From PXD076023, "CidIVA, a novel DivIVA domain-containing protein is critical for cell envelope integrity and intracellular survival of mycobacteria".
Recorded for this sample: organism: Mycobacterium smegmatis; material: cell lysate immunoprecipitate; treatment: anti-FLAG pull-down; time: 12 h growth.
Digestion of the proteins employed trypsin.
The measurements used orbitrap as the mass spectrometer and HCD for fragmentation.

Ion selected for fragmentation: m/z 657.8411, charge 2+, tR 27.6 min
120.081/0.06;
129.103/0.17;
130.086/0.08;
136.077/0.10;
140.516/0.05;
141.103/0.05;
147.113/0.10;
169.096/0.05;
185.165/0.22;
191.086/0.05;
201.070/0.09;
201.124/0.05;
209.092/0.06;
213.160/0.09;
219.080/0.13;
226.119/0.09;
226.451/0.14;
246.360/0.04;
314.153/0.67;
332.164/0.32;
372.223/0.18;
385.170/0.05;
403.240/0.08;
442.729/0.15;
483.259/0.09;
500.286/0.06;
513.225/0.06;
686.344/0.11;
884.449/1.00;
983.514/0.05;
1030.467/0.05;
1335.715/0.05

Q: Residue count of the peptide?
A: 12 residues in total.

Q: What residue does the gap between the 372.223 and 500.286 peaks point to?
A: Gap: 128.063 | Match: glutamine (Q) | Residue mass: 128.059

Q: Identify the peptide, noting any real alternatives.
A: MSLVPTADQPQK
Confidence in the match: high

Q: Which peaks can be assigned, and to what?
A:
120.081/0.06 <unknown>;
129.103/0.17 <y1-18>;
130.086/0.08 <y1-17>;
136.077/0.10 <unknown>;
140.516/0.05 <unknown>;
141.103/0.05 <unknown>;
147.113/0.10 <y1>;
169.096/0.05 <unknown>;
185.165/0.22 <int. LV-28>;
191.086/0.05 <a2>;
201.070/0.09 <b2-18>;
201.124/0.05 <int. SL>;
209.092/0.06 <unknown>;
213.160/0.09 <int. LV>;
219.080/0.13 <b2>;
226.119/0.09 <int. QP>;
226.451/0.14 <unknown>;
246.360/0.04 <unknown>;
314.153/0.67 <b3-18>;
332.164/0.32 <b3>;
372.223/0.18 <y3>;
385.170/0.05 <int. PTAD>;
403.240/0.08 <unknown>;
442.729/0.15 <y8^2>;
483.259/0.09 <y4-17>;
500.286/0.06 <y4>;
513.225/0.06 <unknown>;
686.344/0.11 <y6>;
884.449/1.00 <y8>;
983.514/0.05 <y9>;
1030.467/0.05 <unknown>;
1335.715/0.05 <unknown>

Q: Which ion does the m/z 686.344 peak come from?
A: The peak at m/z 686.344 is the ion y6, which here means the last 6 residues (ADQPQK), charge 1+.

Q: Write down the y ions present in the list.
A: y1, y3, y4, y6, y8 and y9.

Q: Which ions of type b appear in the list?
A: b2 and b3.